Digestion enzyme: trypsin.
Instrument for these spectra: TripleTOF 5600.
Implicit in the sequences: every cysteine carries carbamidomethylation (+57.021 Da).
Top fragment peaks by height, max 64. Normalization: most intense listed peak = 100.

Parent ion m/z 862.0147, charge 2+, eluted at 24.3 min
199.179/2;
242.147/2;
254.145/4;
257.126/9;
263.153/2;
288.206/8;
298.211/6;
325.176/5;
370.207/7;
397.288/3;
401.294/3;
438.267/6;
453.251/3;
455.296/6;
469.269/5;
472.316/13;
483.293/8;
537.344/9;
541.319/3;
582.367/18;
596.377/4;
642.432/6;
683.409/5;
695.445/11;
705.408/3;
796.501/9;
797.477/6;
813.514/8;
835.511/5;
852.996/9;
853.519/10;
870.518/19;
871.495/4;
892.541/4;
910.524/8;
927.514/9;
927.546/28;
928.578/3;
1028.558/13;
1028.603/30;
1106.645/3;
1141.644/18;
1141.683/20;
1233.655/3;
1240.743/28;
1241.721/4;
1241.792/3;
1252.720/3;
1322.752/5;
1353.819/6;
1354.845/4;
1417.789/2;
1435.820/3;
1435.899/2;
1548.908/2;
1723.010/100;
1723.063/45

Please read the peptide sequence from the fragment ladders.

With a charge of 2+, the precursor at m/z 862.0147 amounts to 1722.015 Da as a neutral molecule.

The y series goes from the C-terminus, and its starting value is water plus a proton (19.018):
y2 288.206: +269.188 = maybe L/I + R; order not shown
y3 401.294: +113.088 = L/I
y4 472.316: +71.022 = A
y6 642.432: +170.116 = maybe A + V, or G + L/I; order not shown
y8 813.514: +171.082 = maybe G + N; order not shown
y9 870.518: +57.004 = G
y10 927.546: +57.028 = G
y11 1028.603: +101.057 = T
y12 1141.683: +113.080 = L/I
y13 1240.743: +99.060 = V
y14 1353.819: +113.076 = L/I
Step from the last y ion to MH+: 369.20 = an open gap

b series, reading in from the N-terminus, initial value a proton (1.007):
b ion 257.126: +256.119 = tentatively Q + Q
b ion 370.207: +113.081 = L/I
b ion 483.293: +113.086 = L/I
b ion 582.367: +99.074 = V
b ion 695.445: +113.078 = L/I
b ion 796.501: +101.056 = T
b ion 853.519: +57.018 = G
b ion 910.524: +57.005 = G
b ion 1435.820: +525.296 = an open gap
b ion 1548.908: +113.088 = L/I
Delta mass, final b ion to full peptide (MH+ minus water): 156.10 = R

So far the sequence reads {256.119}LLVLTGG{171.082}{170.116}ALLR, with masses in place of the unread parts. Any L could be I.

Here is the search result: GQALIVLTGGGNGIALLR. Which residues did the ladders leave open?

GQA accounts for the 256.119 gap (calc. 256.117).
GN accounts for the 171.082 gap (calc. 171.064).
GI accounts for the 170.116 gap (calc. 170.106).
Its calculated mass is 1722.015 Da, and the precursor gives 1722.015.

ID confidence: very high, 99%
Peak assignments: internal-GIA 242.15, b3 257.13, y2 288.21, internal-ALI 298.21, b4 370.21, internal-ALIV 397.29, y3 401.29, y4-NH3 455.30, y4 472.32, b5 483.29, b6 582.37, y6 642.43, b7 695.45, b8 796.50, y8 813.51, b9-H2O 835.51, precursor-H2O++ 853.00, b9 853.52, y9 870.52, b10-H2O 892.54, b10 910.52, y10 927.55, y11 1028.60, y12 1141.68, y13 1240.74, b15 1322.75, y14 1353.82, b16-H2O 1417.79, b16 1435.82, b17 1548.91, precursor 1723.01